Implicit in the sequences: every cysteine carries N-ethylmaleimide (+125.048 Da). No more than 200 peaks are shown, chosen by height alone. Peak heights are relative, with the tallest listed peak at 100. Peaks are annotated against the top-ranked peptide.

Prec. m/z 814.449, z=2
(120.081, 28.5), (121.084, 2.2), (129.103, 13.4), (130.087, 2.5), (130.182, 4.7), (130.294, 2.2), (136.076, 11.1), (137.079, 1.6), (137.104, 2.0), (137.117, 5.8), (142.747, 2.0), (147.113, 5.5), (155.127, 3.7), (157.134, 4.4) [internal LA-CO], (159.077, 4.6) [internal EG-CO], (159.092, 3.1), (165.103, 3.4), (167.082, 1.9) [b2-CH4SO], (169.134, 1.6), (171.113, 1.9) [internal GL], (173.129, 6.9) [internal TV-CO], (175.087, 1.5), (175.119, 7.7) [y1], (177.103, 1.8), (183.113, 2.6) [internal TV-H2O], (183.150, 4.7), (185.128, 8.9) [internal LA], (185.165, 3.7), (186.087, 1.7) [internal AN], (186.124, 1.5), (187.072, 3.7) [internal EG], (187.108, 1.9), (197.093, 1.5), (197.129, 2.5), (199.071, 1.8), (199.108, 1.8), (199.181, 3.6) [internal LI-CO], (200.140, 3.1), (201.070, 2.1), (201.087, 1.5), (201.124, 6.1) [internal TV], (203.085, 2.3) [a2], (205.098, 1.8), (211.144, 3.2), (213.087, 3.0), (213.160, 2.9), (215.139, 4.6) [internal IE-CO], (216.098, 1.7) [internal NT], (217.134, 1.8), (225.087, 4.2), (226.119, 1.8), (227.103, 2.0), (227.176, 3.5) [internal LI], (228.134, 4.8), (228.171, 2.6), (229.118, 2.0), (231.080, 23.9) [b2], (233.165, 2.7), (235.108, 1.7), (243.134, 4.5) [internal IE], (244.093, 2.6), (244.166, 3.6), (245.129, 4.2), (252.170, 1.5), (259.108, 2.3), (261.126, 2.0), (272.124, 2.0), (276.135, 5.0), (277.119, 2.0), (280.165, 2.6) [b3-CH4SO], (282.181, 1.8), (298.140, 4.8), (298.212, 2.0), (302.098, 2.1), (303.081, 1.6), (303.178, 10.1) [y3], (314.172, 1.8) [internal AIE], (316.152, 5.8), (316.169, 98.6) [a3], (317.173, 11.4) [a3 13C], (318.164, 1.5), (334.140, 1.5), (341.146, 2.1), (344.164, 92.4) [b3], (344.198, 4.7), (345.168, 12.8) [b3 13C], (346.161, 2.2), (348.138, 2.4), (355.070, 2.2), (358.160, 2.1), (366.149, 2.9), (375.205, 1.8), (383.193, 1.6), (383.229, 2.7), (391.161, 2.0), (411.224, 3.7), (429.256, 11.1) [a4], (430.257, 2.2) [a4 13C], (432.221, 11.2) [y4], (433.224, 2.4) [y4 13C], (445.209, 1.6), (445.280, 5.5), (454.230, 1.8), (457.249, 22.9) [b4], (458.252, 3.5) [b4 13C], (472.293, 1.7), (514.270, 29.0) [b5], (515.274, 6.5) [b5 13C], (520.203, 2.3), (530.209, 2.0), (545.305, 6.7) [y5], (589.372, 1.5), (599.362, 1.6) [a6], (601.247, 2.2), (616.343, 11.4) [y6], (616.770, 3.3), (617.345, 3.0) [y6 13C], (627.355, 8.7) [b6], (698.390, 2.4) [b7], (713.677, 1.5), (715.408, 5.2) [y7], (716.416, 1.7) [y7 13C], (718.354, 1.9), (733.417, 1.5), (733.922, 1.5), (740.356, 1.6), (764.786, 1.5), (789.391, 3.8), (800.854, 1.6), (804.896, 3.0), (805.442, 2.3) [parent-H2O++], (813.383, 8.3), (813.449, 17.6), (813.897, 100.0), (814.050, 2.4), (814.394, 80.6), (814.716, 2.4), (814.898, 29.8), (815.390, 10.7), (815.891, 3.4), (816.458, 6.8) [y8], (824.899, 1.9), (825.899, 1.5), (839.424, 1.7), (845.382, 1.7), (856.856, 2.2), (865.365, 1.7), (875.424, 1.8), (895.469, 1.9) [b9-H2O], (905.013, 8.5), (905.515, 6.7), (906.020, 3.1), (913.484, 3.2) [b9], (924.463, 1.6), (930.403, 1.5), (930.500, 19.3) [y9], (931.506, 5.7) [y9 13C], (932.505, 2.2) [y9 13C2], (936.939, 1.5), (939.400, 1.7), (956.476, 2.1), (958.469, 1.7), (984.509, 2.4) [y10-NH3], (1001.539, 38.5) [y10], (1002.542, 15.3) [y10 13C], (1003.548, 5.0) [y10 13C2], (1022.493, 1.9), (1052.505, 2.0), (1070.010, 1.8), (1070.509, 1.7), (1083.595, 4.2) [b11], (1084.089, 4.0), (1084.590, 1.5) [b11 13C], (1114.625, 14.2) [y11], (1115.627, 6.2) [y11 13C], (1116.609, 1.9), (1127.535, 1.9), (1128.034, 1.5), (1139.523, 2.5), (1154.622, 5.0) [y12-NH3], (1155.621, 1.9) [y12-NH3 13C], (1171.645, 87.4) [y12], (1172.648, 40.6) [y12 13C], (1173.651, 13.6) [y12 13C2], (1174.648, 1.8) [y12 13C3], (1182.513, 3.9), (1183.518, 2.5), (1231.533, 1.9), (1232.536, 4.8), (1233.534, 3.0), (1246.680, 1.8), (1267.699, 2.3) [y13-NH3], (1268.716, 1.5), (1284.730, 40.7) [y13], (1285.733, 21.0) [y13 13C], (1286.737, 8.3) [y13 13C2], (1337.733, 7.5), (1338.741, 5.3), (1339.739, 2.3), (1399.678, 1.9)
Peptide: [Delta:H(2)C(2)]-M[Oxidation]GLIGLANTVAIEGAR (90%)
Modifications: an acetaldehyde adduct on the N-terminus and oxidation on M1 | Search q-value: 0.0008 | Source protein: Peroxisomal multifunctional enzyme type 2 (Mfe2, Q9VXJ0) | Precursor neutral mass: 1626.883 Da

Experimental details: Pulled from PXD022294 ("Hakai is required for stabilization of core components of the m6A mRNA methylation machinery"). This sample is of Drosophila melanogaster origin. Experimental condition: strain: S2R+; material: cells; silac mix: Hakai knockdown (heavy) vs lacZ control knockdown (light), forward. For digestion, trypsin was used. Peptides were fragmented with HCD and the spectra were recorded on Q Exactive Plus.